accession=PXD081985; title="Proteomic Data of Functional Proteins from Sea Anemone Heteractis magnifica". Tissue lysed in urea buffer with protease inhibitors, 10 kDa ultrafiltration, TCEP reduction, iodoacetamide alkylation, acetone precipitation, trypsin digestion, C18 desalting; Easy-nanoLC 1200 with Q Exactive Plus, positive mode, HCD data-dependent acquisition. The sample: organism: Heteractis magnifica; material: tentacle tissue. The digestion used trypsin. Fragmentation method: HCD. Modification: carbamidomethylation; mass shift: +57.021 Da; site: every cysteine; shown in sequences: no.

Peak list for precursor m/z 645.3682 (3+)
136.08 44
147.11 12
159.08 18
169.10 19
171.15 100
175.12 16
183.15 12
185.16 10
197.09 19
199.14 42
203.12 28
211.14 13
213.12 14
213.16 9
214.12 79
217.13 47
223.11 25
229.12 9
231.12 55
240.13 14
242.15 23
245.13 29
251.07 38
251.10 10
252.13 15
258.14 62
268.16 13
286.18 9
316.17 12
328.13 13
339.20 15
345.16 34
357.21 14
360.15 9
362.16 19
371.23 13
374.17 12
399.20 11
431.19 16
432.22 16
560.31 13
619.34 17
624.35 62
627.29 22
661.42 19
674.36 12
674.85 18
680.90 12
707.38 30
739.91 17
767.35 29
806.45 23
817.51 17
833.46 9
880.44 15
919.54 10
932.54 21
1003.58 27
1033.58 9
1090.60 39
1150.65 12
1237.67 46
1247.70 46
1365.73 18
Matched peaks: 175.12 -> y1+ | 432.22 -> y3+ | 560.31 -> y4+ | 707.38 -> y5+ | 806.45 -> y6+ | 919.54 -> y7+ | 1033.58 -> y8+ | 1090.60 -> y9+ | 1237.67 -> y10+ | 619.34 -> y10++ | 1365.73 -> y11+ | 739.91 -> y12++ | 199.14 -> b2+ | 286.18 -> b3+ | 357.21 -> b4+ | 674.36 -> y11-H2O++ | 674.85 -> y11-NH3++ | 268.16 -> b3-H2O+ | 339.20 -> b4-H2O+ | 171.15 -> a2+ | 240.13 -> int. VSA-H2O | 258.14 -> int. VSA | 371.23 -> int. SAVL
Proposed peptide: VVSAVLQFGNLVFKQER [99%]
Modified residues: none; Calculated mass: 1933.0785 Da; Mass error: +2.2 ppm; Explained intensity: 37%; Cleavages seen: 14 of 16; Observed mass: 1933.083 Da; Residues the ladder does not order: Q15-E16